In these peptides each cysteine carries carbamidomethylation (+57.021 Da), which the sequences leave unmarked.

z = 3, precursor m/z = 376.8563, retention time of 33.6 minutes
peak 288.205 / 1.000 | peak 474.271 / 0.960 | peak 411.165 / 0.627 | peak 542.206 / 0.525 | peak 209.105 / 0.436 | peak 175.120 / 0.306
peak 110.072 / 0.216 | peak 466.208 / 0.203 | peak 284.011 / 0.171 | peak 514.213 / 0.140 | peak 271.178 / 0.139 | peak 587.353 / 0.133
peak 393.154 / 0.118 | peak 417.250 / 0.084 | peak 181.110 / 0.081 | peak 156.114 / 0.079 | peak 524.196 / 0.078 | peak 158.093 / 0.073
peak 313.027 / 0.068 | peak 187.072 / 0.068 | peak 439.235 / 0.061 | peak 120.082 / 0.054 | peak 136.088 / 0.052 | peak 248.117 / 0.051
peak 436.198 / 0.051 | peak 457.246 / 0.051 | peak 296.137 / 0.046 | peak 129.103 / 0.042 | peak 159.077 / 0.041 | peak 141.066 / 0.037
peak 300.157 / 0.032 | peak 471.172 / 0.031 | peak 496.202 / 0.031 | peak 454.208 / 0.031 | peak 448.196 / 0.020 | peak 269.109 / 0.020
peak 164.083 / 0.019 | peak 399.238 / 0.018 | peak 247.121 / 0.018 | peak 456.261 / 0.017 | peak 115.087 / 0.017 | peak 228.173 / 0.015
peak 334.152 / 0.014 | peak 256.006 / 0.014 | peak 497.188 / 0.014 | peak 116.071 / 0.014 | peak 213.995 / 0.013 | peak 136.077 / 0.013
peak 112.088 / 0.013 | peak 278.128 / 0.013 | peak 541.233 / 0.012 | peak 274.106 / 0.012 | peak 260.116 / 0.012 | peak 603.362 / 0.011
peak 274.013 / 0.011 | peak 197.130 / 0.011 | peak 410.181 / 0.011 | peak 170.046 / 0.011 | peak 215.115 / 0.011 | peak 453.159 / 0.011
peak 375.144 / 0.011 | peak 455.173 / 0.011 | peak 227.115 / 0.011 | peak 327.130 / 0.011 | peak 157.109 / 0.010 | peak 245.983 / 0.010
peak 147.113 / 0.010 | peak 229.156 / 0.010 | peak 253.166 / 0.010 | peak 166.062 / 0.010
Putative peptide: HASN[+0.9840]MLGELR (prob. 99%)
Theoretical neutral mass: 1127.5393 Da; Precursor error: +6.8 ppm; Matched intensity: 80%; Protein: Vacuolar protein sorting-associated protein 35 (VPS35, Q96QK1); Location: 45-54
Fragment annotation: 288.205 [y2] | 474.271 [y4] | 411.165 [b4] | 542.206 [b5] | 209.105 [b2] | 175.120 [y1] | 110.072 [immonium H] | 514.213 [a5] | 271.178 [y2-NH3] | 587.353 [y5] | 393.154 [b4-H2O] | 417.250 [y3] | 181.110 [a2] | 524.196 [b5-H2O] | 158.093 [y1-NH3] | 187.072 [int(GE)] | 457.246 [y4-NH3] | 296.137 [b3] | 159.077 [int(AS)] | 141.066 [int(AS-H2O)] | 300.157 [int(LGE)] | 399.238 [y3-H2O] | 456.261 [y4-H2O] | 112.088 [immonium R-NH3] | 278.128 [b3-H2O] | 274.106 [int(ASN[+0.9840])] | 157.109 [y1-H2O]

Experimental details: The sample is from Homo sapiens. For digestion, trypsin was used. Fragmentation = HCD.